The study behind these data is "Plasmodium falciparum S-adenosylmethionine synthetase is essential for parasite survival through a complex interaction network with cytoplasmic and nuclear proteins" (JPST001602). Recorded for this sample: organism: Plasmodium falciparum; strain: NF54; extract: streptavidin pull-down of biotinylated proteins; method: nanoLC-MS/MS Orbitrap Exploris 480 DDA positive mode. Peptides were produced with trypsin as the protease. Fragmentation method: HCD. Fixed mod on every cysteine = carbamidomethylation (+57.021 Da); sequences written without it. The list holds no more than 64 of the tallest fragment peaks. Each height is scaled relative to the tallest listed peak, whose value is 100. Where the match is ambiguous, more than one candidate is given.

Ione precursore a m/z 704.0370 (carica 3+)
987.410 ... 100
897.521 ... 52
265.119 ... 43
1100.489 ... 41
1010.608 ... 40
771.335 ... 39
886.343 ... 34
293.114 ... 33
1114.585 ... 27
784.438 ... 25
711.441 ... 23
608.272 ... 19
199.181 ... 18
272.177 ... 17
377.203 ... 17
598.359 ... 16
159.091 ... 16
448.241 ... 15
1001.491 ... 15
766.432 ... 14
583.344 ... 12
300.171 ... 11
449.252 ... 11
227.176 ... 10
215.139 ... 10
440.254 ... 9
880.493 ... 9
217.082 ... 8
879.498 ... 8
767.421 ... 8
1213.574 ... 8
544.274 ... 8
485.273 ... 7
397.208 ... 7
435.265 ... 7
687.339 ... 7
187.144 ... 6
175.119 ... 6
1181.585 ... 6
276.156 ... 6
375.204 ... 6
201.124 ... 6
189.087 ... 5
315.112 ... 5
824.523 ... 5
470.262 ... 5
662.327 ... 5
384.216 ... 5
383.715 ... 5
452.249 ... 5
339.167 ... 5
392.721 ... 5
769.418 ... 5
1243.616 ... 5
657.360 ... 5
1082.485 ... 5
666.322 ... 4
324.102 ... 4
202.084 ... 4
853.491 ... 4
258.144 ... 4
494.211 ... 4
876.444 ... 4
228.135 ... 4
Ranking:
- WLKPTGTLLITDYCATEK: 0.99
Elemental formula: C96H152N22O29S | Matched intensity: 61% | Bonds covered: 10 of 17 | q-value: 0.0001 | Observed mass: 2109.089 Da | Order taken from the database: W1-L2, K3-T7, T11-D12, E17-K18
Ion assignments:
- 159.091: imm W
- 187.144: int. TL-CO
- 189.087: int. TD-CO
- 199.181: int. LL-CO
- 215.139: int. TL
- 217.082: int. TD
- 227.176: int. LL
- 258.144: y2-H2O
- 272.177: a2
- 276.156: y2
- 300.171: b2
- 324.102: int. YC
- 377.203: y3
- 383.715: b7-H2O++
- 392.721: b7++
- 440.254: b8-H2O++
- 448.241: y4
- 470.262: int. PTGTL
- 494.211: y8++
- 583.344: int. PTGTLL
- 608.272: y5
- 766.432: b7-H2O
- 771.335: y6
- 784.438: b7
- 880.493: b8-NH3
- 897.521: b8
- 987.410: y8
- 1010.608: b9
- 1082.485: y9-H2O
- 1100.489: y9
- 1213.574: y10